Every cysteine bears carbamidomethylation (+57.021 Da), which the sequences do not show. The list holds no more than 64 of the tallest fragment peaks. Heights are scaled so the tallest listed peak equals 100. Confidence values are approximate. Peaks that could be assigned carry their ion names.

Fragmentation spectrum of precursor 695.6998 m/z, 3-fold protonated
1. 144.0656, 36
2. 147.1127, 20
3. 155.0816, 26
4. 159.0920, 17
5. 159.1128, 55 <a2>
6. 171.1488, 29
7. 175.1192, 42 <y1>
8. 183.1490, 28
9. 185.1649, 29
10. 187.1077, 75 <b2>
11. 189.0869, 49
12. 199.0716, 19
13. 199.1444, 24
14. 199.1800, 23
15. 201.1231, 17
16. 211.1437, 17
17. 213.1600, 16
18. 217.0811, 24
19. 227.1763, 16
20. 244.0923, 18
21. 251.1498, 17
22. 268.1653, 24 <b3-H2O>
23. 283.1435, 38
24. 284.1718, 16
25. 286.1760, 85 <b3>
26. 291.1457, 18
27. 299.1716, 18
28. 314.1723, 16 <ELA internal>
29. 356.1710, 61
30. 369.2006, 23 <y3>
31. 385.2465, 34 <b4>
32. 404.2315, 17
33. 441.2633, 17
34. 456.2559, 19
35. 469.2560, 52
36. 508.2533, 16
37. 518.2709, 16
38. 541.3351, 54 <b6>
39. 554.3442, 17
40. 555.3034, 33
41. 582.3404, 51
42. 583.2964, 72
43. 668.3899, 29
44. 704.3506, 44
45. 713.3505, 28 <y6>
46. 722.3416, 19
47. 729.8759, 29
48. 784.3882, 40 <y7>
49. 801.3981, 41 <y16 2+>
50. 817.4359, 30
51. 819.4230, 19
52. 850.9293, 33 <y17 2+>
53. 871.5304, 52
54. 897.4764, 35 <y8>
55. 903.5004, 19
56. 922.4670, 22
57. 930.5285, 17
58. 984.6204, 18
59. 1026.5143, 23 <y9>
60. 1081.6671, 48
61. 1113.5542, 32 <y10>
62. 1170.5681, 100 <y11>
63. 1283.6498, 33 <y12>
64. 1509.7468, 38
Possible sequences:
- SVVVVGGGFLGSELACALGHR - 0.99
Formula: C91H149N27O27S
Calculated monoisotopic mass: 2084.0837 Da
Precursor mass error: -2.9 ppm
Intensity explained: 38%
Bond coverage: 14 of 20
Neutral mass: 2084.078 Da

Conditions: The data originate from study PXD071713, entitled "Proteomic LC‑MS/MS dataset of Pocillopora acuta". Sample source (organism): Pocillopora acuta. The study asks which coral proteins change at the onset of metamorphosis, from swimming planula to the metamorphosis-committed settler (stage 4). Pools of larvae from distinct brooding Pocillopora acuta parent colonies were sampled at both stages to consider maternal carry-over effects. Conditions of this sample: material: whole larvae (pool of 10); time: stage 4 settler. Digestion protease: trypsin. Data were collected with HCD fragmentation on Q Exactive HF.